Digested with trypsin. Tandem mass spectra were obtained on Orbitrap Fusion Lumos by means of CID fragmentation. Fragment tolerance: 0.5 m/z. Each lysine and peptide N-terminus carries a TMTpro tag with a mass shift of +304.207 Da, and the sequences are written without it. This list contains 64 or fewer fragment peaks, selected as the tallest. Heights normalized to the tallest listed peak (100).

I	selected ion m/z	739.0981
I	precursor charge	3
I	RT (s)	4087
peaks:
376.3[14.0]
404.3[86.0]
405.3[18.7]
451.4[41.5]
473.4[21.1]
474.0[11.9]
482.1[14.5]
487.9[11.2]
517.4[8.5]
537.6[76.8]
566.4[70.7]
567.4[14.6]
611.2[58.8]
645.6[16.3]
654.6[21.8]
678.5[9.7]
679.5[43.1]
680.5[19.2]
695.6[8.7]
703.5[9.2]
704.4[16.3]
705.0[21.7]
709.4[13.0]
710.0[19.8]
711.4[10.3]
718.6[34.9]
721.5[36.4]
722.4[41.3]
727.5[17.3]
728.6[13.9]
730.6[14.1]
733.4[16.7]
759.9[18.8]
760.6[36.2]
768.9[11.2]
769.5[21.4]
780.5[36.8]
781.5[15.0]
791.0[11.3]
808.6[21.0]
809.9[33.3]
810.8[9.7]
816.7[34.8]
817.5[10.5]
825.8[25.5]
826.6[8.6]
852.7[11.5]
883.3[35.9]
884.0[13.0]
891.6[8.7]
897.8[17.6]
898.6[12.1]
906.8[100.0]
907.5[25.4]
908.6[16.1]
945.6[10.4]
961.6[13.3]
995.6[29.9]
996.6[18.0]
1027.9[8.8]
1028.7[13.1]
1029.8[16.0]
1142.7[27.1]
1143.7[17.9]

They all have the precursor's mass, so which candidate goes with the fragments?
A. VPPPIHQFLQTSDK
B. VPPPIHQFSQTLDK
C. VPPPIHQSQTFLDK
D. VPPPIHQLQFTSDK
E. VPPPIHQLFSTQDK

B = VPPPIHQFSQTLDK.

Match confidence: 99%
Peaks accounted for: y1 at 451.4 | y2 at 566.4 | y3 at 679.5 | y4 at 780.5 | y5 at 908.6 | y6 at 995.6 | y7 at 1142.7 | y9^2 at 704.4 | y11^2 at 809.9 | y13^2 at 906.8 | b1 at 404.3 | b5 at 808.6 | b6 at 945.6 | b7^2 at 537.6 | b8^2 at 611.2 | b9^2 at 654.6 | b10^2 at 718.6 | b11^2 at 768.9 | b12^2 at 825.8 | b13^2 at 883.3 | b12-H2O^2 at 816.7 | a1 at 376.3 | a2 or b6^2 at 473.4 | b4 or y9-H2O^2 at 695.6 | precursor-H2O^3 at 733.4 | b1+i at 405.3 | y2+i at 567.4 | y3+i at 680.5 | y4+i at 781.5 | y6+i at 996.6 | y7+i at 1143.7